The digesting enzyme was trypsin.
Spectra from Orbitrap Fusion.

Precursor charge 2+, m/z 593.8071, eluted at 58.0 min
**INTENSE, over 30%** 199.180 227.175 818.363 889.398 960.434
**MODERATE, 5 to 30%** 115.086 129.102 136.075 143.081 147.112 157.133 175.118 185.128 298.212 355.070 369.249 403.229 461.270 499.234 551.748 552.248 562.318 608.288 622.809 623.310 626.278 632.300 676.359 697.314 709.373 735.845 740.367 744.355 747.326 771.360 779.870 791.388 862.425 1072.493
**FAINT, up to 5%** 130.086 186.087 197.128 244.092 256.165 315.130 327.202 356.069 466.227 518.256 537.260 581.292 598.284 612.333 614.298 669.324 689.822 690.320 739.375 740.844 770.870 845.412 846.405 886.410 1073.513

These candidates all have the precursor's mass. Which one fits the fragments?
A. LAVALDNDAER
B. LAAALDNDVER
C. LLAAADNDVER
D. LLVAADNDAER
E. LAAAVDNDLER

C - LLAAADNDVER. Matching the b and y ions to the spectrum gives 4 for A, 11 for B, 13 for C, 5 for D and 7 for E.

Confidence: 0.99
Fragment assignments:
175.12 y1
403.23 y3
518.26 y4
632.30 y5
747.33 y6
818.36 y7
889.40 y8
960.43 y9
1073.51 y10
537.26 y10 2+
227.18 b2
298.21 b3
369.25 b4
199.18 a2
115.09 internal AA-CO
143.08 internal AA
157.13 internal LA-CO
185.13 internal LA
256.17 internal LAA
327.20 internal LAAA